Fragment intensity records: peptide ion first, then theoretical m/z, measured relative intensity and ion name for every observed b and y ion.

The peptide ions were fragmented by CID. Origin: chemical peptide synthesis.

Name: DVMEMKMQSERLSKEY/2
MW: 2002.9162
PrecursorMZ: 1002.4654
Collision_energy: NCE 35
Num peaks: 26
311.124 2 y2
346.143 14 b3
439.219 23 y3
475.186 52 b4
497.214 1 b8++
506.259 1 y8++
526.251 19 y4
570.288 3 y9++
605.251 5 b10++
606.226 25 b5
635.808 5 y10++
639.335 15 y5
683.302 15 b11++
699.856 10 y11++
734.321 8 b6
739.844 11 b12++
765.376 76 y12++
783.360 40 b13++
795.436 89 y6
829.897 31 y13++
865.362 49 b7
895.418 100 y14++
911.928 22 b15++
924.479 32 y7
944.952 13 y15++
1011.511 69 y8

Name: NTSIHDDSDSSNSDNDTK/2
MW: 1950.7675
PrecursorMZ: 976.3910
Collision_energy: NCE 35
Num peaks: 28
416.214 2 b4
477.230 29 y4
553.273 10 b5
592.257 3 y5
668.300 18 b6
679.289 6 y6
768.788 28 y14++
783.327 19 b7
793.332 12 y7
825.330 19 y15++
852.814 4 b16++
868.846 5 y16++
880.364 18 y8
903.338 3 b17++
919.370 15 y17++
967.396 100 y9
985.386 16 b9
1072.418 2 b10
1082.423 7 y10
1159.450 3 b11
1169.455 27 y11
1273.493 3 b12
1284.482 38 y12
1399.509 45 y13
1475.552 22 b14
1536.568 53 y14
1589.595 7 b15
1704.622 84 b16

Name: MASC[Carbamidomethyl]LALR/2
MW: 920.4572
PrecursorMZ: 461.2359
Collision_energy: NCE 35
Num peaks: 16
175.119 29 y1
203.085 24 b2
288.203 17 y2
290.117 8 b3
316.681 2 y5++
359.240 20 y3
360.197 37 y6++
395.716 7 y7++
450.148 17 b4
472.324 15 y4
563.232 12 b5
632.355 18 y5
634.269 17 b6
719.387 100 y6
747.353 10 b7
790.424 20 y7

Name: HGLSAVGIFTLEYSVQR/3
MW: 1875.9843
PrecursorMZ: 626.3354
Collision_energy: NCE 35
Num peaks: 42
195.088 2 b2
198.106 2 b4++
201.627 3 y3++
245.143 1 y4++
283.158 1 b6++
303.178 26 y2
308.172 2 b3
368.211 14 b8++
391.196 4 y6++
395.204 3 b4
402.246 58 y3
441.745 20 b9++
447.738 7 y7++
466.241 5 b5
489.278 82 y4
492.269 60 b10++
498.261 22 y8++
548.811 40 b11++
565.309 22 b6
571.796 30 y9++
613.332 100 b12++
622.331 2 b7
652.341 80 y5
656.848 4 y11++
694.864 93 b13++
706.383 6 y12++
735.415 53 b8
738.380 98 b14++
781.384 75 y6
785.417 7 y14++
787.914 20 b15++
851.944 19 b16++
870.470 5 y16++
882.483 17 b9
894.468 21 y7
983.531 15 b10
995.516 14 y8
1096.615 4 b11
1142.584 6 y9
1225.658 6 b12
1475.753 1 b14
1574.821 1 b15

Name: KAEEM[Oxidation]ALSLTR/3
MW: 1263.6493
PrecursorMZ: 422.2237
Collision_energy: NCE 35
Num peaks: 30
165.095 1 b3++
175.119 2 y1
195.129 1 y3++
200.139 2 b2
229.616 3 b4++
238.645 10 y4++
276.167 13 y2
295.187 11 y5++
303.134 16 b5++
329.182 3 b3
330.706 3 y6++
338.652 23 b6++
389.251 19 y3
395.194 92 b7++
404.223 8 y7++
438.710 27 b8++
458.225 13 b4
468.745 3 y8++
476.283 100 y4
495.252 5 b9++
533.266 10 y9++
545.776 6 b10++
568.784 3 y10++
589.367 9 y5
605.260 8 b5
660.404 4 y6
676.297 48 b6
789.381 7 b7
876.413 2 b8
989.497 1 b9

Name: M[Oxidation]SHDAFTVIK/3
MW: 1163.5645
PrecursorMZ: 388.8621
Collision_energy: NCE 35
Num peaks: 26
147.113 12 y1
180.136 5 y3++
230.660 22 y4++
235.075 6 b2
244.084 10 b4++
260.197 26 y2
279.602 22 b5++
304.194 20 y5++
353.137 35 b6++
359.265 52 y3
372.134 24 b3
397.226 3 y7++
403.661 11 b7++
453.195 4 b8++
460.313 100 y4
465.756 10 y8++
487.161 7 b4
509.272 46 y9++
509.737 46 b9++
558.198 17 b5
607.381 32 y5
678.419 7 y6
705.266 11 b6
793.445 1 y7
806.314 2 b7
905.382 3 b8

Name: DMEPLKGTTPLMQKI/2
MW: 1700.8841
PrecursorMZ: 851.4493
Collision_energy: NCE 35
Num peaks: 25
247.075 1 b2
260.197 6 y2
376.117 4 b3
386.189 1 b7++
388.255 7 y3
466.268 1 y8++
473.170 3 b4
487.237 1 b9++
519.296 9 y4
535.763 2 b10++
558.826 9 y10++
586.254 8 b5
592.305 3 b11++
615.368 3 y11++
632.380 3 y5
657.825 3 b12++
663.894 78 y12++
714.349 6 b6
721.855 9 b13++
728.416 9 y13++
729.433 50 y6
771.371 14 b7
785.902 29 b14++
793.936 100 y14++
830.480 29 y7

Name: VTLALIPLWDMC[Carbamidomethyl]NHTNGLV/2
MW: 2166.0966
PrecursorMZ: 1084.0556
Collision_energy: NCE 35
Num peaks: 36
314.207 1 b3
385.245 7 b4
402.235 1 y4
498.329 55 b5
503.282 1 y5
580.745 1 y10++
611.413 100 b6
640.341 4 y6
673.784 1 y11++
708.465 8 b7
730.326 1 y12++
754.384 7 y7
821.549 11 b8
832.918 1 b14++
835.395 11 y14++
891.937 2 y15++
914.415 16 y8
927.456 5 y16++
940.463 3 b16++
1007.629 21 b9
1045.455 21 y9
1122.656 7 b10
1160.482 62 y10
1253.696 7 b11
1346.562 45 y11
1413.727 5 b12
1459.646 12 y12
1527.770 3 b13
1664.829 3 b14
1669.782 50 y14
1765.876 6 b15
1782.867 10 y15
1853.904 2 y16
1879.919 1 b16
1936.941 1 b17
1966.988 1 y17

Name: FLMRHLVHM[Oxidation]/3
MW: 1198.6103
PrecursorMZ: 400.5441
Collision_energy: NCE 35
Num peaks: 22
152.060 1 y2++
166.053 41 y1
258.136 4 y4++
261.160 11 b2
274.654 1 b4++
303.112 8 y2
326.665 7 y5++
343.184 21 b5++
392.200 9 b3
402.181 1 y3
404.716 1 y6++
449.260 4 b7++
470.236 100 y7++
515.265 9 y4
517.789 82 b8++
526.778 64 y8++
548.301 1 b4
652.324 4 y5
685.360 3 b5
798.444 1 b6
808.425 1 y6
897.513 8 b7

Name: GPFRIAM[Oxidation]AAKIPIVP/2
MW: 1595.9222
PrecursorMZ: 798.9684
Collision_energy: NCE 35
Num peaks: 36
302.150 1 b3
328.223 1 y3
369.250 1 y7++
395.207 1 b7++
425.276 7 y4
430.726 1 b8++
458.251 1 b4
466.245 1 b9++
478.286 1 y9++
530.292 1 b10++
538.360 1 y5
571.335 1 b5
586.834 10 b11++
635.360 2 b12++
642.372 3 b6
648.397 1 y12++
666.455 1 y6
691.902 5 b13++
721.931 1 y13++
737.492 1 y7
741.437 100 b14++
770.458 1 y14++
789.408 2 b7
808.529 1 y8
860.445 4 b8
931.482 22 b9
955.565 1 y9
1026.602 1 y10
1059.577 5 b10
1139.686 1 y11
1172.661 31 b11
1269.714 1 b12
1295.787 1 y12
1382.798 1 b13
1442.855 1 y13
1481.866 1 b14

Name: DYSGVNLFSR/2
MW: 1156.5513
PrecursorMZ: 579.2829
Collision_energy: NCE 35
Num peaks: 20
175.119 1 y1
262.151 14 y2
279.098 26 b2
366.130 14 b3
368.211 1 y6++
396.722 1 y7++
409.219 36 y3
423.151 6 b4
440.238 16 y8++
522.219 63 b5
522.303 63 y4
636.262 100 b6
636.346 100 y5
735.415 22 y6
749.346 19 b7
792.436 46 y7
879.468 95 y8
896.415 10 b8
983.447 3 b9
1042.532 1 y9